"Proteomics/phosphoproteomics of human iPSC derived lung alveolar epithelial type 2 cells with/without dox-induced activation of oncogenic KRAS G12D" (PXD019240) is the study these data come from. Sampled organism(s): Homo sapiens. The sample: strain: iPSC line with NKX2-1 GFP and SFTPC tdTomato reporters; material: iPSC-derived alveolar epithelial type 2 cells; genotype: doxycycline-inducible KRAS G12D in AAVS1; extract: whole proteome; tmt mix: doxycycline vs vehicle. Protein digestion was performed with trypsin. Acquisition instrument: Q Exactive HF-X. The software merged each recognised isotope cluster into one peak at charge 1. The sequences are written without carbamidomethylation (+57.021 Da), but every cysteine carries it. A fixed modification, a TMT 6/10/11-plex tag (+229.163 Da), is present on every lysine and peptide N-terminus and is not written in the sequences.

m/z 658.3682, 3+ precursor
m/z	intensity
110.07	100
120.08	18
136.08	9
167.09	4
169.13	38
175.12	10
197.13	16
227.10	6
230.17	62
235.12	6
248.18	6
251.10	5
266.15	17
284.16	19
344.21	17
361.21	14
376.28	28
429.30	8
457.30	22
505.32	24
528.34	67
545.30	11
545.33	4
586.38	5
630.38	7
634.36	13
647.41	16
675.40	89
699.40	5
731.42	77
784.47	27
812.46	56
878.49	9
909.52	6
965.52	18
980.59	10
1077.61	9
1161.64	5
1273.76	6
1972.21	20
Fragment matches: 376.28 y1 +K; 505.32 y2 +E; 634.36 y3 +E; 731.42 y4 +P; 878.49 y5 +F; 965.52 y6 +S; 1161.64 y8 +PV; 344.21 b1 +N; 457.30 b2 +I; 528.34 b3 +A; 675.40 b4 +F; 812.46 b5 +H; 909.52 b6 +P; 1077.61 b8-18; 429.30 a2; 647.41 a4; 784.47 a5; 169.13 int. PV-28; 197.13 int. PV; 227.10 int. PE; 235.12 int. HP; 266.15 int. PVS-18; 284.16 int. PVS; 110.07 imm(H); 120.08 imm(F); 230.17 whole tag
Interpretation: NIAFHPVSFPEEK, near certain
Theoretical neutral mass: 1972.0824 Da | Mass error: +0.2 ppm | Explained intensity: 87% | Bond coverage: 12 of 12 | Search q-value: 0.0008 | Protein match: Inactive tyrosine-protein kinase PRAG1 (PRAG1, Q86YV5) | Species: Homo sapiens | Order not shown by the fragments: none